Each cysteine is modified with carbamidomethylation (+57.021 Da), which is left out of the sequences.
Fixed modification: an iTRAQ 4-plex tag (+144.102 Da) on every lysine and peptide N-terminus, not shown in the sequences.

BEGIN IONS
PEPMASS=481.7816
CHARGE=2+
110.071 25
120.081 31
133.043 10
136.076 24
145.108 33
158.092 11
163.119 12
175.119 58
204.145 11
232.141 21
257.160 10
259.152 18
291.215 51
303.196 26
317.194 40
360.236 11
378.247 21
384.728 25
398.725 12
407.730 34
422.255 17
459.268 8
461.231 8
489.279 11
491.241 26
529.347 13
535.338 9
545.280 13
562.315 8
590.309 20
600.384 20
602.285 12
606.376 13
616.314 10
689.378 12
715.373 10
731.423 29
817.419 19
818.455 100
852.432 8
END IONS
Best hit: SMAGVVVR, 99%
PTMs: only the fixed ones
Chemical formula: C38[13C]3H75N12[15N]O11S
Calculated monoisotopic mass: 961.5501 Da
Matched intensity: 32%
Protein: Heterogeneous nuclear ribonucleoprotein M (Hnrnpm, Q9D0E1)
Protein's organism: Mus musculus
Termini: one end was not made by the enzyme
Order not fixed by the main ion series: none
Assigned peaks: 175.119 (y1), 145.108 (intact tag), 731.423 (y7), 491.241 (b4), 232.141 (b1), 600.384 (y6), 590.309 (b5), 529.347 (y5), 689.378 (b6), 158.092 (y1-NH3), 204.145 (a1), 257.160 (y2-NH3), 562.315 (a5)

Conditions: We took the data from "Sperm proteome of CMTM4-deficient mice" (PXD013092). The biological material was derived from Mus musculus. Sample details: material: sperm; itraq mix: Cmtm4 knockout and wild type. The proteins were cleaved with trypsin. These spectra were measured on Q Exactive.